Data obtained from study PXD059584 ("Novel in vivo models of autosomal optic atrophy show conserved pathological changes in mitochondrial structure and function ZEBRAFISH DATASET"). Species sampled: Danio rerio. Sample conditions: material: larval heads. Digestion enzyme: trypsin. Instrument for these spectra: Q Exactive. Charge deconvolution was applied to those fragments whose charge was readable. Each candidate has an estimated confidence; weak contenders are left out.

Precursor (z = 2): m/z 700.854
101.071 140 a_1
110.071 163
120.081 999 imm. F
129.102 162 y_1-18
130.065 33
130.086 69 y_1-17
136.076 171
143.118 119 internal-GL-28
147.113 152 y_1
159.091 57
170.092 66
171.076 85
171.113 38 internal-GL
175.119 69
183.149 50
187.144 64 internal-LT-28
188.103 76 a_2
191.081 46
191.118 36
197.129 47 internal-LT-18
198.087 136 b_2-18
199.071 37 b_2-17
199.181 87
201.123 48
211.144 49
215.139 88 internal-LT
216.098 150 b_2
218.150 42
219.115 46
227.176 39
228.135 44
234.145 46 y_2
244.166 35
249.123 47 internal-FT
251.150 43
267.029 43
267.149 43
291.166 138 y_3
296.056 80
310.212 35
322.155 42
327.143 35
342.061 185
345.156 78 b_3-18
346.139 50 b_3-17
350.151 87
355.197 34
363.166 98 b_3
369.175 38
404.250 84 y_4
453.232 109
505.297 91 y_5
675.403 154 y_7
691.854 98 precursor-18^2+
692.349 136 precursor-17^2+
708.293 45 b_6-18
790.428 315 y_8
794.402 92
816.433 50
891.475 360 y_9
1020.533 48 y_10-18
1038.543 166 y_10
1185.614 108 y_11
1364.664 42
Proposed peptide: QSFFTN(+0.98)GLTLGSK (99%)
Modified residues: deamidation on N6
Bonds covered: 10 of 12
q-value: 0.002
From protein: Profilin (pfn2b, A0A0R4IPL1)
Organism: Danio rerio
Residues whose order the peaks leave open: Q1-S2, G7-L8